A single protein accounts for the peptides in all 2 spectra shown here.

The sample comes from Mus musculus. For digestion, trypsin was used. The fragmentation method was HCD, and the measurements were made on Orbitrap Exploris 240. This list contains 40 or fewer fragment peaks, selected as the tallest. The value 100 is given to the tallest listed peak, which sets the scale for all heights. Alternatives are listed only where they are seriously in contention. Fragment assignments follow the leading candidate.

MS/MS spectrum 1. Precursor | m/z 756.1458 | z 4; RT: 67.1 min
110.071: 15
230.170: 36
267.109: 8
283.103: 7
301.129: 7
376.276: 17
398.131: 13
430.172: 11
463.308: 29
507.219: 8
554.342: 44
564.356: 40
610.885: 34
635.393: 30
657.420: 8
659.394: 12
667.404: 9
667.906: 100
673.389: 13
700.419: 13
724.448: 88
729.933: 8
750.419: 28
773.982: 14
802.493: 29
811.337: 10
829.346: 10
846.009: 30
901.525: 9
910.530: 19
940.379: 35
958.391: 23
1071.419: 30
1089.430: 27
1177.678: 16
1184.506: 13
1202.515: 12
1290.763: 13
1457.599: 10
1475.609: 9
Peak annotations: {"y1 +K(+229.16)": 376.28, "y2 +S": 463.31, "y3 +T": 564.36, "y4 +A": 635.39, "y5 +D": 750.42, "y6^2 +K(+229.16)": 554.34, "y7^2 +L": 610.89, "y8^2 +N": 667.91, "y9^2 +I": 724.45, "y10^2 +V": 773.98, "y11^2 +G": 802.49, "y12^2 +S": 846.01, "y13^2 +E": 910.53, "b7": 829.35, "b8 +E": 958.39, "b9 +M": 1089.43, "b10 +I": 1202.52, "b13 +ESG": 1475.61, "y8-17^2": 659.39, "y13-18^2": 901.53, "b3-18": 283.10, "b4-18": 398.13, "b7-18": 811.34, "b8-18": 940.38, "b9-18": 1071.42, "b10-18": 1184.51, "b13-18": 1457.60, "int HE": 267.11, "int YH": 301.13, "int YHE": 430.17, "int NLK(+229.16)D": 700.42, "imm. H": 110.07, "cleaved tag": 230.17}
Peptide call: EGNDLYHEMIESGVINLK(+229.16)DATSK(+229.16) - 0.99

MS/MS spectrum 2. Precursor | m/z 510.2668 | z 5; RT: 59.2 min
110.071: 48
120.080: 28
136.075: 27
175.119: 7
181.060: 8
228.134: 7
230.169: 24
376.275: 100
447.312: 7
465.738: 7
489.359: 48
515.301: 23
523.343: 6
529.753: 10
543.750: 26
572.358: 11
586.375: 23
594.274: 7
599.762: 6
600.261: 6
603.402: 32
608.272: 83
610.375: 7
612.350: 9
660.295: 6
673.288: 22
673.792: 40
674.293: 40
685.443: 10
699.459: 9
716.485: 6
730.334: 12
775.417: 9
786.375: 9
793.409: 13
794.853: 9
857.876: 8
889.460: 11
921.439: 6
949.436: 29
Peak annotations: {"y1 +K(+229.16)": 376.28, "y2 +L": 489.36, "y3 +N": 603.40, "y4 +I": 716.49, "b6": 673.29, "b7 +L": 786.38, "b8 +Y": 949.44, "b9^2 +H": 543.75, "b10^2 +E": 608.27, "b11^2 +M": 673.79, "b12^2 +I": 730.33, "b13^2 +E": 794.85, "y3-17": 586.38, "y4-17": 699.46, "b10-17^2": 599.76, "b15-18^2": 857.88, "a8": 921.44, "int IN": 228.13, "imm. H": 110.07, "imm. Y": 136.08, "cleaved tag": 230.17, "b10-17^2 iso1": 600.26, "b11^2 iso1": 674.29}
Peptide call: TREGNDLYHEMIESGVINLK(+229.16) - 0.99

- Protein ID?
  ATP synthase F(1) complex catalytic subunit beta, mitochondrial (Atp5f1b, P56480).

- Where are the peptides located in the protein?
  TREGNDLYHEMIESGVINLK (240-259), EGNDLYHEMIESGVINLKDATSK (242-264).

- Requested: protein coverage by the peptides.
  25 of the 529 residues, or 5%.